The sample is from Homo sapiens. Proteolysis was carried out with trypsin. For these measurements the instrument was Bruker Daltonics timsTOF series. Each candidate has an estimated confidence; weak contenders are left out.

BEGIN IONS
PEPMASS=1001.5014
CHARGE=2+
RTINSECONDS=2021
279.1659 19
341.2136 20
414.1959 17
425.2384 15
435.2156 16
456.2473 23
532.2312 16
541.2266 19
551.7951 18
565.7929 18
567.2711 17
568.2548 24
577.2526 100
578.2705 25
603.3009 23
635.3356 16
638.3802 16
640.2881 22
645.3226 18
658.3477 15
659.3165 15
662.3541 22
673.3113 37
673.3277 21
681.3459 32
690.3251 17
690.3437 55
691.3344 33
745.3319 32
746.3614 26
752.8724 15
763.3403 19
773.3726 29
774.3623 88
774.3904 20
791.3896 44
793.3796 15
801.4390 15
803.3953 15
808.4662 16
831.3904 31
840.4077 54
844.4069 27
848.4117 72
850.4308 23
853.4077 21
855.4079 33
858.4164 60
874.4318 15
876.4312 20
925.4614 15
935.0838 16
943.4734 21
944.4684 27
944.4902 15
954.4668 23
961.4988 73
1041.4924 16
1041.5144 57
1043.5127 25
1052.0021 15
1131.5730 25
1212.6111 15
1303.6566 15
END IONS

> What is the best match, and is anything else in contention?
IDYANLTGISVSSLSDSLF
P(correct): 0.99

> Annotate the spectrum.
279.1659: y2+
568.2548: y5+
577.2526: b5+
673.3113: b6-NH3+
681.3459: y6+
690.3437: b6+
773.3726: b7-H2O+
774.3623: b7-NH3+
791.3896: b7+
831.3904: b8-NH3+
848.4117: b8+
855.4079: y8+
943.4734: b9-H2O+
944.4684: b9-NH3+
954.4668: y9+
961.4988: b9+
1041.5144: y10+
1303.6566: b13-H2O+

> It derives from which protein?
Unconventional myosin-Ic (MYO1C, O00159), residues 959 to 977.

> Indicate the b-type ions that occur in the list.
b5, b6, b7, b8 and b9.